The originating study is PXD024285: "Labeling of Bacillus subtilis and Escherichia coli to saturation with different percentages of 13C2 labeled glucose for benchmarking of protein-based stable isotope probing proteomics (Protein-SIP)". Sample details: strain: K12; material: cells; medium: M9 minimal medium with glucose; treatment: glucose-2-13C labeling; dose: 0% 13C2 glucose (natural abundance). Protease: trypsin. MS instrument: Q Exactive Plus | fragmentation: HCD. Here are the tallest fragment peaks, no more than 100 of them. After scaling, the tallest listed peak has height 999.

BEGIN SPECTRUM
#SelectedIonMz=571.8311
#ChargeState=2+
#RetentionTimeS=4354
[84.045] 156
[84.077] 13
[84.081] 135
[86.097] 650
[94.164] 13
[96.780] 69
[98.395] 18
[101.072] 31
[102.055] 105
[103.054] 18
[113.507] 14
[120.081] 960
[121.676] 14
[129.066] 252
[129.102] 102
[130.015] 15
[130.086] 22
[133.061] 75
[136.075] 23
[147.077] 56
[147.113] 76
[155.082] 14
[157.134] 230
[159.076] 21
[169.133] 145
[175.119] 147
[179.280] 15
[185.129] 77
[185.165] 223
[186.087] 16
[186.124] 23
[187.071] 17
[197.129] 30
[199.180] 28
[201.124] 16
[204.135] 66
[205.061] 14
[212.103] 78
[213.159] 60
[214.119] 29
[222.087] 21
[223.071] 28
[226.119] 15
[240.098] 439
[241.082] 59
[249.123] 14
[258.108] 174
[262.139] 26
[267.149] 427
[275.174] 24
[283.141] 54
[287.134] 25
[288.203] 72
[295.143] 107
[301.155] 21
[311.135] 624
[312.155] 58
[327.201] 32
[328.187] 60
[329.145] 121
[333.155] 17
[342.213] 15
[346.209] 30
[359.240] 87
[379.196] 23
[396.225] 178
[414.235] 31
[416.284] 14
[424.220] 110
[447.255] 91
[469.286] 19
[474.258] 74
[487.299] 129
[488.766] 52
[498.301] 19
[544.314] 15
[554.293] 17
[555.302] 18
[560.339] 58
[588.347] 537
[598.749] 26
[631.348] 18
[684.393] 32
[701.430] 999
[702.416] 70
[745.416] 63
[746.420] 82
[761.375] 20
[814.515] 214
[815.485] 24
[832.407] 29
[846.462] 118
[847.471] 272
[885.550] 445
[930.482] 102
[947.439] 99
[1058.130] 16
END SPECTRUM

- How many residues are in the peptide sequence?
  Number of residues: 10.

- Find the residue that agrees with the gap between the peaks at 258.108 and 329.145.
  The gap amounts to 71.037; the matching residue is alanine (A) at residue mass 71.037.

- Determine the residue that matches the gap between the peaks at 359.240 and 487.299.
  Observed 128.059, residue mass 128.059, matched to glutamine (Q).

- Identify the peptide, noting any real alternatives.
  EQAILTQAIR (very high, 99%)

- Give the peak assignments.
  175.12 y1
288.20 y2
359.24 y3
487.30 y4
588.35 y5
701.43 y6
814.52 y7
885.55 y8
258.11 b2
329.15 b3
342.21 y3-NH3
469.29 y4-H2O
498.30 y9-H2O^2
240.10 b2-H2O
241.08 b2-NH3
311.14 b3-H2O
424.22 b4-H2O
102.06 a1
157.13 internal AI-CO
185.13 internal AI
414.24 internal LTQA
84.05 imm(E-H2O)
86.10 imm(L/I)
101.07 imm(Q)
Another precursor seems to contribute: FFTGQITAAGK (2+, m/z 570.81): y1 147.11, y2 204.14, b2 295.14, y4 346.21, y5 447.26, y6 560.34, y8 745.42, y9 846.46